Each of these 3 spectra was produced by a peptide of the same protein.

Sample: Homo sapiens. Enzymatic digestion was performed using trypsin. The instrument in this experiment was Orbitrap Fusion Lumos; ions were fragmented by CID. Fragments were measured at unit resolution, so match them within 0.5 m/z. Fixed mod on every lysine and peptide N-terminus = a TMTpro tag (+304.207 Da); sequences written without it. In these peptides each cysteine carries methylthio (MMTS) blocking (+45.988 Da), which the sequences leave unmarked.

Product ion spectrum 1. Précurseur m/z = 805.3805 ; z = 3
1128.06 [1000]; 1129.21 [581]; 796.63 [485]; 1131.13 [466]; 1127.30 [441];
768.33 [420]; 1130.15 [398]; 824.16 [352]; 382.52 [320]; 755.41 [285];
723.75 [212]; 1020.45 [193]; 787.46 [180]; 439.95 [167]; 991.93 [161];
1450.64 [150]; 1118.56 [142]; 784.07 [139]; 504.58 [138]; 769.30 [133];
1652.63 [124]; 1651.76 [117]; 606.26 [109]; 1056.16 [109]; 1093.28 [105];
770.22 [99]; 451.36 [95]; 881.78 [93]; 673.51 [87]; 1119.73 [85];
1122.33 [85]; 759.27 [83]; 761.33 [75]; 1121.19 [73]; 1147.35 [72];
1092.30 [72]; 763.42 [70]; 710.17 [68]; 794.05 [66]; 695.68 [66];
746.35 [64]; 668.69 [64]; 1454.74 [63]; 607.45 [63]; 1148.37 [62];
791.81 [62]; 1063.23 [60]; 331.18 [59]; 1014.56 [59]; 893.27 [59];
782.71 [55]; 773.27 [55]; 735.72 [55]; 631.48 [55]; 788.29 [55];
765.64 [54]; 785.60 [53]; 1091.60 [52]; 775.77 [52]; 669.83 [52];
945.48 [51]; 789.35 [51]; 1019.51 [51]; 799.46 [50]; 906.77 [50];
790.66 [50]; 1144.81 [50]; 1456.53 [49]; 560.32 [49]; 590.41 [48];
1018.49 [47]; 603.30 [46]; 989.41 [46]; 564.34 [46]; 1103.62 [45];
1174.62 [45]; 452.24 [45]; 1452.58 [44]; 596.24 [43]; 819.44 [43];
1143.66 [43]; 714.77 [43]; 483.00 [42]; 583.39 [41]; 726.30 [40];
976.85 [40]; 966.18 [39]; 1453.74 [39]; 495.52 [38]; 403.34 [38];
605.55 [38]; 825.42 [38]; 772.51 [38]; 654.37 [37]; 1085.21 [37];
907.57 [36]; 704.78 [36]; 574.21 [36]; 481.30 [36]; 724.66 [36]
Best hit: ACGADSYEMEEDGVRK [0.99]
Fragment annotation:
  451.36 y1
  763.42 y4
  382.52 y4(2+)
  439.95 y5(2+)
  504.58 y6(2+)
  824.16 y11(2+)
  881.78 y12(2+)
  945.48 y14(2+)
  768.33 b5
  1018.49 b7
  1147.35 b8
  1651.76 b12
  590.41 y2-17
  1118.56 y7-18
  564.34 b3-18
  769.30 b5 M+1
  1119.73 y7-18 M+1
  1148.37 b8 M+1
  1652.63 b12 M+1

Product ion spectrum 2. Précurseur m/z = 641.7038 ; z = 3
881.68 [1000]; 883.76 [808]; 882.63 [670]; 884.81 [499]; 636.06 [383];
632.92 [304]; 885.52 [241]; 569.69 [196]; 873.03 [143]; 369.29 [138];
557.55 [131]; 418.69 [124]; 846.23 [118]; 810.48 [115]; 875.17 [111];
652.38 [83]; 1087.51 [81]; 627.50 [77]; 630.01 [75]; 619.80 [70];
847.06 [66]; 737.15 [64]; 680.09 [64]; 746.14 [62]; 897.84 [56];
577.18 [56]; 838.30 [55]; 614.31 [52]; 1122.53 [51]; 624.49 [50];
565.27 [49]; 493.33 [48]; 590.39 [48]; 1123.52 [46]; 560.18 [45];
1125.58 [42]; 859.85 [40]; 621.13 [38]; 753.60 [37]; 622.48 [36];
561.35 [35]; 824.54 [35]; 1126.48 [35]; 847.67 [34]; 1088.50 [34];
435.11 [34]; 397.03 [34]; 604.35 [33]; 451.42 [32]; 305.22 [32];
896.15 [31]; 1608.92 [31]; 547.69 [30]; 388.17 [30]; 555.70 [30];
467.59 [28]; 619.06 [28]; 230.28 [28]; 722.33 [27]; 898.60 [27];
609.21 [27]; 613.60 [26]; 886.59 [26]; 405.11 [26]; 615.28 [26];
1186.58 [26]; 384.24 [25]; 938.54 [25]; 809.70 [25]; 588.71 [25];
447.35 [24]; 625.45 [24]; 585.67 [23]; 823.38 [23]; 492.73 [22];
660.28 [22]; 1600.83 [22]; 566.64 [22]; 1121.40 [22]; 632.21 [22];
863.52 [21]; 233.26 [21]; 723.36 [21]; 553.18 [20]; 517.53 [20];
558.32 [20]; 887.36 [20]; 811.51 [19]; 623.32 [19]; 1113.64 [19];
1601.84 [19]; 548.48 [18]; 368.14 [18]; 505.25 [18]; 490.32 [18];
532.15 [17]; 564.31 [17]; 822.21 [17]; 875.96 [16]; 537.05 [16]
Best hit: KVCQGTSNK [0.99]
Fragment annotation:
  451.42 y1
  565.27 y2
  652.38 y3
  753.60 y4
  810.48 y5
  938.54 y6
  1087.51 y7
  1186.58 y8
  369.29 b1(2+)
  418.69 b2(2+)
  1113.64 b4
  557.55 b4(2+)
  680.09 b7(2+)
  811.51 y5 M+1
  1088.50 y7 M+1

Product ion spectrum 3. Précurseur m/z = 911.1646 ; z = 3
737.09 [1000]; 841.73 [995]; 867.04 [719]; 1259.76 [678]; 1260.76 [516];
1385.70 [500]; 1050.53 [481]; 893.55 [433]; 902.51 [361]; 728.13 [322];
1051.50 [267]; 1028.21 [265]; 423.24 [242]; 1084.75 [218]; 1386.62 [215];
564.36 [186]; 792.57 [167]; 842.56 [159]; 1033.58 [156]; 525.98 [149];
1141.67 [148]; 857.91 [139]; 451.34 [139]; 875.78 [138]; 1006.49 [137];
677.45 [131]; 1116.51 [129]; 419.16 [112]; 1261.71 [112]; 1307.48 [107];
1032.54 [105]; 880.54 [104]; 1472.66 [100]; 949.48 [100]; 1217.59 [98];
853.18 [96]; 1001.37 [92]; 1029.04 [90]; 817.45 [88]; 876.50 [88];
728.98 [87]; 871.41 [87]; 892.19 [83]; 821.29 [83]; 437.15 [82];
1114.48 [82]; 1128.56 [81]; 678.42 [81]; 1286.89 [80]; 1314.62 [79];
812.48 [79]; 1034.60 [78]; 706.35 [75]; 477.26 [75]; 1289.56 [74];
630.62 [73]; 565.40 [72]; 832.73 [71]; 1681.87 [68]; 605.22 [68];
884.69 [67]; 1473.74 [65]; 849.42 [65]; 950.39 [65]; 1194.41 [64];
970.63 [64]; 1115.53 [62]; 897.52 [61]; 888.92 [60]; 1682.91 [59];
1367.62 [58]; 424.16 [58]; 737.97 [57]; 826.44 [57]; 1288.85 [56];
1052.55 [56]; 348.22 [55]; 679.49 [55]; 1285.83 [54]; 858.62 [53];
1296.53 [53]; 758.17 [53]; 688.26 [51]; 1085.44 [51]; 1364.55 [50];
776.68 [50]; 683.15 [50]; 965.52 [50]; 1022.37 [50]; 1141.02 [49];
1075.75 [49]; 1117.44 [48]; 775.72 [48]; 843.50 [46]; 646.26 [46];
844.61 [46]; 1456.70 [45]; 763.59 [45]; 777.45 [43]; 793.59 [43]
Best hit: GDSFTHTPPLDPQELDILK [0.99]
Fragment annotation:
  451.34 y1
  677.45 y3
  792.57 y4
  1259.76 y8
  1681.87 y12
  841.73 y12(2+)
  892.19 y13(2+)
  1128.56 y17(2+)
  477.26 b2
  812.48 b5
  949.48 b6
  1050.53 b7
  525.98 b7(2+)
  1472.66 b11
  737.09 b11(2+)
  849.42 b13(2+)
  970.63 b15(2+)
  1028.21 b16(2+)
  1141.02 b18(2+)
  1032.54 b7-18
  728.13 b11-18(2+)
  564.36 b3 or y2
  1084.75 y16(2+) or b17(2+)
  793.59 y4 M+1
  950.39 b6 M+1
  1051.50 b7 M+1
  1260.76 y8 M+1
  1473.74 b11 M+1
  1682.91 y12 M+1

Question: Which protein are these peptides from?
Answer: Epidermal growth factor receptor (EGFR, P00533).

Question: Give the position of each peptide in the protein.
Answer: KVCQGTSNK (29-37), ACGADSYEMEEDGVRK (310-325), GDSFTHTPPLDPQELDILK (378-396).

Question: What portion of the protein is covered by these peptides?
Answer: Residues covered: 44; residues in the protein: 1210; coverage: 4%.